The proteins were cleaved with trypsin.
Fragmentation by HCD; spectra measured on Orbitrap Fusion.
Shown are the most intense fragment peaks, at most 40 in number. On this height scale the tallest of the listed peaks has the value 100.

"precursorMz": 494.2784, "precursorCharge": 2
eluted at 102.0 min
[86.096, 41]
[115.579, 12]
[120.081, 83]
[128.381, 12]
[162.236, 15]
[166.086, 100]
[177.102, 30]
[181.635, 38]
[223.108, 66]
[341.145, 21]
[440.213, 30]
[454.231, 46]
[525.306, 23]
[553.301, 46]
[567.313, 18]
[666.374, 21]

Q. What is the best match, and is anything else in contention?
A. VPENIIVGF (confidence 0.99)

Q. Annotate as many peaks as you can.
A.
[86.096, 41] L/I immonium
[115.579, 12] ?
[120.081, 83] F immonium
[128.381, 12] ?
[162.236, 15] ?
[166.086, 100] y1
[177.102, 30] ?
[181.635, 38] ?
[223.108, 66] y2
[341.145, 21] internal PEN
[440.213, 30] b4
[454.231, 46] internal PENI
[525.306, 23] a5
[553.301, 46] b5
[567.313, 18] internal PENII
[666.374, 21] b6

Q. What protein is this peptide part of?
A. Trigger factor-like protein TIG, Chloroplastic (TIG, Q8S9L5), residues 145 to 153 (not unique: other genes encoding it, 1).

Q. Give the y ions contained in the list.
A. y1 and y2.

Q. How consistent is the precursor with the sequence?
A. theoretical_mz=494.2791; error=-1.5 ppm.